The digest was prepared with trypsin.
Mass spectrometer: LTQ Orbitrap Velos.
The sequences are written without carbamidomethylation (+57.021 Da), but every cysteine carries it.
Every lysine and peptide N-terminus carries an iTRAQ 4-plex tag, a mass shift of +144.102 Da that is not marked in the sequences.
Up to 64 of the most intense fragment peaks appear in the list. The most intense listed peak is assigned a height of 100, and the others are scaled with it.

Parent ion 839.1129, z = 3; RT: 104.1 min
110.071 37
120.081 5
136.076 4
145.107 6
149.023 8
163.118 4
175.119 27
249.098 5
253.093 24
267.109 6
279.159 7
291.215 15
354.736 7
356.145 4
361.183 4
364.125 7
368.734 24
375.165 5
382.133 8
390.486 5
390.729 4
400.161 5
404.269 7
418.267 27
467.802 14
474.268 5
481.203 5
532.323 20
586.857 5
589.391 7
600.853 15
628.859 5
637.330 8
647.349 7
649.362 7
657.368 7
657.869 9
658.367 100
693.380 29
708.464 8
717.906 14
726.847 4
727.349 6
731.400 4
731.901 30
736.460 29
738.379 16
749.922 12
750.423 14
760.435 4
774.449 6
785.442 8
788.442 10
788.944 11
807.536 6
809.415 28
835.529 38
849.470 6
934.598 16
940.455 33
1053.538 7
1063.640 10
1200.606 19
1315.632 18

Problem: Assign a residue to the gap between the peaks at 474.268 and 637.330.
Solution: Gap 163.062: tyrosine (Y), residue mass 163.063.

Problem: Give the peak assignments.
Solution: 175.12 = y1 +R; 361.18 = y3 +AD; 474.27 = y4 +L; 637.33 = y5 +Y; 738.38 = y6 +T; 809.42 = y7 +A; 940.46 = y8 +M; 1053.54 = y9 +I; 1200.61 = y10 +F; 1315.63 = y11 +D; 726.85 = y12++ +H; 589.39 = b3 +KTA; 736.46 = b4 +F; 368.73 = b4++; 835.53 = b5 +V; 418.27 = b5++; 934.60 = b6 +V; 467.80 = b6++; 1063.64 = b7 +E; 532.32 = b7++; 600.85 = b8++ +H; 658.37 = b9++ +D; 731.90 = b10++ +F; 788.44 = b11++ +I; 649.36 = b9-H2O++; 708.46 = a4; 807.54 = a5; 249.10 = internal EH-H2O; 253.09 = internal HD; 267.11 = internal EH; 364.13 = internal EHD-H2O; 382.13 = internal EHD; 400.16 = internal HDF; 481.20 = internal VEHD; 110.07 = immonium H; 120.08 = immonium F; 136.08 = immonium Y; 145.11 = cleaved tag; 727.35 = y12++ isotope; 788.94 = b11++ isotope

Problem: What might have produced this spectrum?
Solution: KTAFVVEHDFIMATYLADR
Confidence: very high

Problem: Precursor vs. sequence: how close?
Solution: m/z (calc) = 839.1134; error = -0.6 ppm.